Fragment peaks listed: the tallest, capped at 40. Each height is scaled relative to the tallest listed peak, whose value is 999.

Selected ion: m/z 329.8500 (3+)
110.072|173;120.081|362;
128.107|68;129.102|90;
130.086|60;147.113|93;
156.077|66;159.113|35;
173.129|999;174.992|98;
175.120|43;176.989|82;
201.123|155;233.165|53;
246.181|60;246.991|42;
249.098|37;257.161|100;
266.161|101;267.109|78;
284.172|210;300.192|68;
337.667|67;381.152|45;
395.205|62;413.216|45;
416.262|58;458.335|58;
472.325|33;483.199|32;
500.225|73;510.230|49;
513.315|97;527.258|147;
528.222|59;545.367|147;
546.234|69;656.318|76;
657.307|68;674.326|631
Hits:
  ISIFNEHK (prob. 90%)
Chemical formula: C45H70N12O13
Calculated monoisotopic mass: 986.5185 Da
Mass error: +9.7 ppm
Matched intensity: 72%
Backbone bonds with an ion: 6 of 7
From protein: Chromatin assembly factor 1 subunit B (CHAF1B, Q13112)
Protein positions: 164-171
Organism: Homo sapiens
Residues the ladder does not order: I1-S2
Peak identities:
110.072|173 [imm(H)];120.081|362 [imm(F)];
128.107|68 [?];129.102|90 [y1-H2O];
130.086|60 [y1-NH3];147.113|93 [y1];
156.077|66 [?];159.113|35 [?];
173.129|999 [a2];174.992|98 [?];
175.120|43 [?];176.989|82 [?];
201.123|155 [b2];233.165|53 [?];
246.181|60 [?];246.991|42 [?];
249.098|37 [int. EH-H2O];257.161|100 [?];
266.161|101 [y2-H2O];267.109|78 [int. EH];
284.172|210 [y2];300.192|68 [?];
337.667|67 [y5++];381.152|45 [int. NEH];
395.205|62 [y3-H2O];413.216|45 [y3];
416.262|58 [?];458.335|58 [?];
472.325|33 [?];483.199|32 [?];
500.225|73 [?];510.230|49 [y4-NH3];
513.315|97 [?];527.258|147 [y4];
528.222|59 [int. FNEH];545.367|147 [?];
546.234|69 [?];656.318|76 [y5-H2O];
657.307|68 [?];674.326|631 [y5]

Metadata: The sample comes from Homo sapiens. The proteins underwent trypsin digestion. The data were collected using HCD fragmentation.